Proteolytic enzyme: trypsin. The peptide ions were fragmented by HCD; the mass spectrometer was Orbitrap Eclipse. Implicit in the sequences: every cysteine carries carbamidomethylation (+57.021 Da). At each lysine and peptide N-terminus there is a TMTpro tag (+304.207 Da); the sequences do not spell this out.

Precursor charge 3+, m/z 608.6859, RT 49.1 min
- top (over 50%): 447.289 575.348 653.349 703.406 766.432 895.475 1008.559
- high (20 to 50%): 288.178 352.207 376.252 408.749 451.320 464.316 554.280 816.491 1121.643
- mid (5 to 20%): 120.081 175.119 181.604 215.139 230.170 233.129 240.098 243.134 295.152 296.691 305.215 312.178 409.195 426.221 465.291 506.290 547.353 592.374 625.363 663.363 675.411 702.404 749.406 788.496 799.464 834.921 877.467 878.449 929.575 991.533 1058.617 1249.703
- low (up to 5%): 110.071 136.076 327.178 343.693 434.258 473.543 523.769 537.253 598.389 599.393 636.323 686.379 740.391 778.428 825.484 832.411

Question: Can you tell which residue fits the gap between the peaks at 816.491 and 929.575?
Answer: The interval measures 113.084 and matches leucine or isoleucine (L/I), residue mass 113.084.

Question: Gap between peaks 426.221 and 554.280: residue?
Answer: It works out to 128.059, which fits glutamine (Q) (residue mass 128.059).

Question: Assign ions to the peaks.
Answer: 175.12 y1, 312.18 y2, 426.22 y3, 554.28 y4, 653.35 y5, 327.18 y5^2+, 766.43 y6, 895.48 y7, 1008.56 y8, 1121.64 y9, 1249.70 y10, 376.25 b1, 447.29 b2, 575.35 b3, 703.41 b4, 816.49 b5, 929.58 b6, 1058.62 b7, 295.15 y2-NH3, 409.20 y3-NH3, 537.25 y4-NH3, 636.32 y5-NH3, 749.41 y6-NH3, 877.47 y7-H2O, 878.45 y7-NH3, 991.53 y8-NH3, 686.38 b4-NH3, 799.46 b5-NH3, 547.35 a3, 675.41 a4, 788.50 a5, 215.14 int(LE-CO), 243.13 int(LE), 110.07 imm. H, 305.22 tag ion

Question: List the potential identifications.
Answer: AAQQLLEIVQNHR
P(correct): 0.99

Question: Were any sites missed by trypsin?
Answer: Zero missed sites.